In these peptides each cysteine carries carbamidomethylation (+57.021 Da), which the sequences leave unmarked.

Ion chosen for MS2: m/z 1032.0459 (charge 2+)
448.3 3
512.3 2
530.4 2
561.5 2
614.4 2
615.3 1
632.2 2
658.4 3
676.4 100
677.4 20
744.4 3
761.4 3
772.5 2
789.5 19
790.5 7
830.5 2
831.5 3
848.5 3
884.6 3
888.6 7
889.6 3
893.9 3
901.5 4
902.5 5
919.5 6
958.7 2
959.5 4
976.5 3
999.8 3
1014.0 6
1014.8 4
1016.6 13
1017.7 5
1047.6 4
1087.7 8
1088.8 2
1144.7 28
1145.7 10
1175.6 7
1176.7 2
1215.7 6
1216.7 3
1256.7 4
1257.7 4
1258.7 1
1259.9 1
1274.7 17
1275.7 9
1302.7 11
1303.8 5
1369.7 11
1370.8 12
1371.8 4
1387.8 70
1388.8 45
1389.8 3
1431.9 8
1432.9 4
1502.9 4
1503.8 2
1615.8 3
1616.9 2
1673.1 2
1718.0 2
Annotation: 676.4: y6+, 1387.8: b14+, 1388.8: b14+ isotope, 1144.7: y11+, 677.4: y6+ isotope, 789.5: y7+, 1274.7: b13+, 1016.6: y9+, 1370.8: b14-NH3+, 1302.7: y13+, 1369.7: b14-H2O+, 1145.7: y11+ isotope, 1275.7: b13+ isotope, 1087.7: y10+, 1431.9: y14+, 888.6: y8+, 790.5: y7+ isotope, 1175.6: b12+, 1215.7: y12+, 919.5: b9+, 902.5: b9-NH3+, 1017.7: y9+ isotope, 1303.8: y13+ isotope, 1502.9: y15+, 1371.8: b14-NH3+ isotope, 1047.6: b11+, 959.5: b10-NH3+, 901.5: b9-H2O+, 1257.7: b13-NH3+, 1432.9: y14+ isotope, 1256.7: b13-H2O+, 976.5: b10+, 744.4: b7-NH3+, 658.4: y6-H2O+, 1216.7: y12+ isotope, 848.5: b8+, 831.5: b8-NH3+, 889.6: y8+ isotope, 884.6: y18-H2O++, 761.4: b7+, 1503.8: y15+ isotope, 1176.7: b12+ isotope, 772.5: y7-NH3+, 830.5: b8-H2O+, 1088.8: y10+ isotope, 614.4: b6-H2O+, 1258.7: b13-NH3+ isotope
Interpretation: NYLGLAESAGAQVIPMTTVK [almost certain]
Modifications: none
Theoretical neutral mass: 2062.0769 Da
Precursor error: +0.2 ppm
Matched intensity: 92%
Source protein: Cholesterol oxidase (choD, P9WMV9)
Residues: 212-231
Protein's organism: Mycobacterium tuberculosis
Precursor neutral mass: 2062.077 Da
Stretches of unproven order: N1-L5, P15-K20

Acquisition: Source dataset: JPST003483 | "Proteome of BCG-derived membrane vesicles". Species sampled: Mycobacterium tuberculosis variant bovis BCG. Sample details: strain: BCG; material: membrane vesicles; extract: SDS-PAGE in-gel tryptic digest. The protease here was trypsin. Run on LTQ Orbitrap Velos Pro. Fragment masses are of low resolution, good to about 0.5 m/z.